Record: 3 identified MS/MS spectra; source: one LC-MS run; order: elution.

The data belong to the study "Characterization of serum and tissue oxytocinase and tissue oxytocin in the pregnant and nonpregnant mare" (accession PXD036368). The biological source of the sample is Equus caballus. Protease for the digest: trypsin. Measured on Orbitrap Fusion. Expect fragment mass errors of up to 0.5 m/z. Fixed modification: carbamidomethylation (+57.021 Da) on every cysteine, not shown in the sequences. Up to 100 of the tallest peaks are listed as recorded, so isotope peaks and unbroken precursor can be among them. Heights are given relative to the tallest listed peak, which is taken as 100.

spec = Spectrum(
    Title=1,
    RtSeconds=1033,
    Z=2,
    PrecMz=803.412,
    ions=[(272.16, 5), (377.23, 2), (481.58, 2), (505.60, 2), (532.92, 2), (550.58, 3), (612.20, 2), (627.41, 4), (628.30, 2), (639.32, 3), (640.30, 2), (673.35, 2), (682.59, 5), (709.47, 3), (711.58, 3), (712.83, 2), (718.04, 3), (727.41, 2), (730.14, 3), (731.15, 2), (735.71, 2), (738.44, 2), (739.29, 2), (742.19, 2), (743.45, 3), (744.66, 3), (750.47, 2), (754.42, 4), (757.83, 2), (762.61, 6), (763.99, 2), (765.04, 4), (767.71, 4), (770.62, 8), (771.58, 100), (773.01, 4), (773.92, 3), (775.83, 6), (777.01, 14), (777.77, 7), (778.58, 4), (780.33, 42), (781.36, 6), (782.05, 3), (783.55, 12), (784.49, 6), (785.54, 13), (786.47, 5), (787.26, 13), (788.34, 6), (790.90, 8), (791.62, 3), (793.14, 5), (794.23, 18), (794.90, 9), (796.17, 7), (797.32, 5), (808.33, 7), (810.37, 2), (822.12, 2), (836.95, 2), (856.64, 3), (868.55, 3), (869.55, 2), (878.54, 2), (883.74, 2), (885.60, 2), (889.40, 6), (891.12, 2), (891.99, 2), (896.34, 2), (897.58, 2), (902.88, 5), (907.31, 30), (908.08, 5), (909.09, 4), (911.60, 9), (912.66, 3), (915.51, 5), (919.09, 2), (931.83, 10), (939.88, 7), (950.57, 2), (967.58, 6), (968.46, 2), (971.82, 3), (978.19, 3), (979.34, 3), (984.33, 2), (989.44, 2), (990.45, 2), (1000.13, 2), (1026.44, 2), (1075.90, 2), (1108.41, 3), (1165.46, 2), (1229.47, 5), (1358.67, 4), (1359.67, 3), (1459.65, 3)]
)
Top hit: LIRDEGLAVM(+15.99)DETK - 0.99
Bond coverage: 7 of 13
From protein: Aspartyl/asparaginyl beta-hydroxylase (ASPH, A0A3Q2LSJ6)
Protein's organism: Equus caballus
Neutral mass: 1604.809 Da
Order not shown by the fragments: L1-D4, G6-A8, M10-D11
Ions assigned: 377.23 = y3, 627.41 = b5, 628.30 = b5 13C, 639.32 = y5, 738.44 = y6, 780.33 = b7-NH3, 781.36 = b7-NH3 13C, 794.23 = prec-H2O 2+, 868.55 = b8, 869.55 = b8 13C, 950.57 = b9-NH3, 967.58 = b9, 968.46 = b9 13C, 979.34 = y9, 1108.41 = y10, 1358.67 = b12, 1359.67 = b12 13C, 1459.65 = b13

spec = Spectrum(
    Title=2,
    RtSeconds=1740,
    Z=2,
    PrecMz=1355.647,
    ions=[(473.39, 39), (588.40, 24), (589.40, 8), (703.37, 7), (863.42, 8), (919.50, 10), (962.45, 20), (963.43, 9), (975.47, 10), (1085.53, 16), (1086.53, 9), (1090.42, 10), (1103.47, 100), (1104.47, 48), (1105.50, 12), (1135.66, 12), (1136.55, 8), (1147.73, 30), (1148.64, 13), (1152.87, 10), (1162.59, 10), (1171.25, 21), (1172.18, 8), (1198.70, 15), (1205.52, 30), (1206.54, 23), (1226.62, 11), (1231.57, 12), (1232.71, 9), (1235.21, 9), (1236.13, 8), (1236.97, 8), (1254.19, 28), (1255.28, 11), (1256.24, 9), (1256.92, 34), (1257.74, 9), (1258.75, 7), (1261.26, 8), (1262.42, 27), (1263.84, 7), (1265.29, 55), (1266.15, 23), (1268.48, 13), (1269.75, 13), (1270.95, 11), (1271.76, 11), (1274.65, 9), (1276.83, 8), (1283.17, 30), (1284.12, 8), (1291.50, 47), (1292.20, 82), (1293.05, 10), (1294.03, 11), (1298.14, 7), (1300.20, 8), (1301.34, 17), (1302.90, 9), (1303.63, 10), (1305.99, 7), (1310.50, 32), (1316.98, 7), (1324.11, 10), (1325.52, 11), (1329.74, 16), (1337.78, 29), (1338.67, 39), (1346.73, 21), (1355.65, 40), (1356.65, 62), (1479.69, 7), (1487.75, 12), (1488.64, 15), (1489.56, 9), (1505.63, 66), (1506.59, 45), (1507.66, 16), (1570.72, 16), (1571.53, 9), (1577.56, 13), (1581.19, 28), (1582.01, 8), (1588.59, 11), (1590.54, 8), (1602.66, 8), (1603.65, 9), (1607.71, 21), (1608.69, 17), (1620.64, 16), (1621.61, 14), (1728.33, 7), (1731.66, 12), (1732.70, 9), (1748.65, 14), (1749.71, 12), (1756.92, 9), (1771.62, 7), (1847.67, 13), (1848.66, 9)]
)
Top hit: AGLQAFFQVQDCNKPSSEDDIRGK - 0.99
Bond coverage: 14 of 23
From protein: Ceruloplasmin (CP, F6PQ46)
Protein's organism: Equus caballus
Neutral mass: 2709.279 Da
Order not shown by the fragments: A1-G2, F6-Q8, C12-N13, P15-S16, S17-E18, I21-R22, G23-K24
Ions assigned: 473.39 = y4, 588.40 = y5 or b6, 703.37 = y6, 863.42 = b8, 919.50 = y8, 962.45 = b9, 963.43 = b9 13C, 1090.42 = b10, 1103.47 = y10, 1104.47 = y10 13C, 1135.66 = y19 2+, 1171.25 = y20 2+, 1205.52 = b11, 1206.54 = b11 13C, 1231.57 = y11, 1232.71 = y11 13C, 1235.21 = y21 2+, 1254.19 = b22 2+, 1291.50 = y22 2+, 1346.73 = prec-H2O 2+, 1479.69 = b13, 1488.64 = y13-NH3, 1489.56 = y13-NH3 13C, 1505.63 = y13, 1506.59 = y13 13C, 1590.54 = b14-NH3, 1602.66 = y14-H2O, 1607.71 = b14, 1608.69 = b14 13C, 1620.64 = y14, 1621.61 = y14 13C, 1748.65 = y15, 1749.71 = y15 13C, 1847.67 = y16, 1848.66 = y16 13C

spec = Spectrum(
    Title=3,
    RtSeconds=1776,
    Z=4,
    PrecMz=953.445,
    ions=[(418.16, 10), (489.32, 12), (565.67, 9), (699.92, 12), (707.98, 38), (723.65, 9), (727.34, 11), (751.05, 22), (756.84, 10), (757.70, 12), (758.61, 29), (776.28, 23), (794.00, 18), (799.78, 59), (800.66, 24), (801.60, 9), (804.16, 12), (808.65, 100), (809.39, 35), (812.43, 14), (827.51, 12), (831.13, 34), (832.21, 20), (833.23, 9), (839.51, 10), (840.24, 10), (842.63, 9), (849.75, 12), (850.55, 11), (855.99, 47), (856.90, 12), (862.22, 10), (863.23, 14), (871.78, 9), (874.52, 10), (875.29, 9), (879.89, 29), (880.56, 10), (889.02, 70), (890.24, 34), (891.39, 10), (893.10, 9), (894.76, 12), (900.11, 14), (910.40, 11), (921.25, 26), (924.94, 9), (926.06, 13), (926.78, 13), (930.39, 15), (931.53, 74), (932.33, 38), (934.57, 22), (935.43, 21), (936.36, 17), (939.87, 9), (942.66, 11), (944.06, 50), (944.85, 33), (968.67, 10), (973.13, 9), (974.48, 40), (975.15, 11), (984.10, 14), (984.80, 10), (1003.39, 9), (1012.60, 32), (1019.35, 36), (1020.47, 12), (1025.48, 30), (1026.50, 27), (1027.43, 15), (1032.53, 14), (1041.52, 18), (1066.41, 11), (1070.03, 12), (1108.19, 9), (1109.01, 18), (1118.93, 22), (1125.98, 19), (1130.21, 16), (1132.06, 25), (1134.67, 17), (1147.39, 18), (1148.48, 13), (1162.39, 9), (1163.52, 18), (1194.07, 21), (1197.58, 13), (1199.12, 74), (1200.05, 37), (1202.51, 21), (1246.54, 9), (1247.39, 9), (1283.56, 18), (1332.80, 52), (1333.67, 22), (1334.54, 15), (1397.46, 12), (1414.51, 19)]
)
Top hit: DYNVQIKFPDREENPVHSVEPAVQENGDDAGEGR - 0.99
Bond coverage: 10 of 33
From protein: Vigilin (HDLBP, A0A3Q2LNE8)
Protein's organism: Equus caballus
Neutral mass: 3809.751 Da
Order not shown by the fragments: D1-V16, S18-V19, P21-A22, E25-N26, G27-D29, G31-R34
Ions assigned: 418.16 = y4, 489.32 = y5, 707.98 = y14 2+, 776.28 = y8, 799.78 = b20 3+, 855.99 = b22 3+, 889.02 = b23 3+, 931.53 = b24 3+, 973.13 = b16 2+, 974.48 = b25 3+ or y19-H2O 2+, 1012.60 = b26 3+, 1019.35 = y10, 1020.47 = y10 13C, 1041.52 = b17 2+, 1134.67 = b19 2+, 1147.39 = y11, 1148.48 = y11 13C, 1199.12 = b20 2+, 1246.54 = y12, 1332.80 = b23 2+, 1414.51 = y14